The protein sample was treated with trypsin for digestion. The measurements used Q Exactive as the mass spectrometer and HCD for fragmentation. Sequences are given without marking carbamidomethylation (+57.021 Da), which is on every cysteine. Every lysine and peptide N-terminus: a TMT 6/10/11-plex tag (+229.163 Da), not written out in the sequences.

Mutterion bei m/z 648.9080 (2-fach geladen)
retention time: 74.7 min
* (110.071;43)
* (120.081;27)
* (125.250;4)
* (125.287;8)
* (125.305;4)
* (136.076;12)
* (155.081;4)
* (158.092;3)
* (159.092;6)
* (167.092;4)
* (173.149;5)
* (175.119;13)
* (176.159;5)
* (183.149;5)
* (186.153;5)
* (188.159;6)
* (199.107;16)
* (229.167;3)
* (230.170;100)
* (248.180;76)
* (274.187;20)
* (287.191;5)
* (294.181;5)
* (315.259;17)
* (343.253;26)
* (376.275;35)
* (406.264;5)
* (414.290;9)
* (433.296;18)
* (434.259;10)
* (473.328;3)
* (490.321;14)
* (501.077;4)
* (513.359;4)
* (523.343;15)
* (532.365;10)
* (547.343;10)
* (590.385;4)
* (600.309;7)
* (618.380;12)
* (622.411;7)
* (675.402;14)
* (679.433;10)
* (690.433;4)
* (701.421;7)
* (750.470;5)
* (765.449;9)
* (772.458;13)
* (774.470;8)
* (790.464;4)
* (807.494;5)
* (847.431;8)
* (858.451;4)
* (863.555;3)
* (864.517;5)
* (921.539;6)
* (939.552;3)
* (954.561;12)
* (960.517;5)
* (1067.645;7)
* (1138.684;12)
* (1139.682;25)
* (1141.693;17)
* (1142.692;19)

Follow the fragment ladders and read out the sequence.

The precursor appears at m/z 648.9080 with charge 2+; its neutral mass is 1295.801 Da.

y series, C-terminal end first, starting from the mass of water plus a proton (19.018):
y1 376.275: +357.257 = K(+229.16)
y2 433.296: +57.021 = G
y3 532.365: +99.069 = V
y4 679.433: +147.068 = F
y5 807.494: +128.061 = Q
y6 954.561: +147.067 = F
The last y ion falls 342.25 short of MH+, which corresponds to L/I with the terminal +229.16

The b series goes from the N-terminus, and its starting value is a proton (1.007):
b1 343.253: +342.246 = L/I with the terminal +229.16
b2 490.321: +147.068 = F
b3 618.380: +128.059 = Q
b4 765.449: +147.069 = F
b5 864.517: +99.068 = V
b6 921.539: +57.022 = G
MH+ less water exceeds the last b ion by 357.26, corresponding to K(+229.16)

Match = LFQFVGK, mass (calc.) = 1295.801 Da. These steps cannot tell L from I.

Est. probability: 99%
Peak labels: 376.275 y1, 433.296 y2, 532.365 y3, 679.433 y4, 807.494 y5, 954.561 y6, 343.253 b1, 490.321 b2, 618.380 b3, 765.449 b4, 864.517 b5, 921.539 b6, 790.464 y5-NH3, 315.259 a1, 590.385 a3, 120.081 immonium F, 230.170 intact tag